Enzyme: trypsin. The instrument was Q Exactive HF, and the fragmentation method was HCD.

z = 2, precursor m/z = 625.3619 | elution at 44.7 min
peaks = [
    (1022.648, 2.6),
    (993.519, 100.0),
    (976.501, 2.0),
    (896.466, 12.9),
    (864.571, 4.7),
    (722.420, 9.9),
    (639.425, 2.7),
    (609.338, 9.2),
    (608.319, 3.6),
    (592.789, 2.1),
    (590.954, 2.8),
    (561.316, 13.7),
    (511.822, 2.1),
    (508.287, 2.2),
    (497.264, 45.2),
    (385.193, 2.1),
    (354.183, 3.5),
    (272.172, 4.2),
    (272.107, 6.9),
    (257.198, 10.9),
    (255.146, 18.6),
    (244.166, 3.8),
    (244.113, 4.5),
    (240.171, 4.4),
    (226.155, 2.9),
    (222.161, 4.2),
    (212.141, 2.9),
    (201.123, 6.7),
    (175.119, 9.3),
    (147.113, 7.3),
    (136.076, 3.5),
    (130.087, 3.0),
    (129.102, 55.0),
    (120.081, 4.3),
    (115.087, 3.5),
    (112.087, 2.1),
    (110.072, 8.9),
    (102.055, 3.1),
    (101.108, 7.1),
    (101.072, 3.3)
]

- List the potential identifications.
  {"KKPC(pam)ITYGLR": 0.90}

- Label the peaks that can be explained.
  y1 = 175.119 | y4 = 508.287 | y5 = 609.338 | y6 = 722.420 | y7 = 896.466 | y8 = 993.519 | y8^2+ = 497.264 | y9^2+ = 561.316 | b2 = 257.198 | y8-17 = 976.501 | b2-17 = 240.171 | a1 = 101.108 | KP internal = 226.155 | PC(pam)-28 internal = 244.113 | PC(pam) internal = 272.107 | PC(pam)I internal = 385.193 | immonium R-17 = 112.087 | immonium Y = 136.076

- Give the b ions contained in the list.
  b2.

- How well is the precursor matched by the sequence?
  Theoretical m/z = 625.3579, thus error = +6.4 ppm.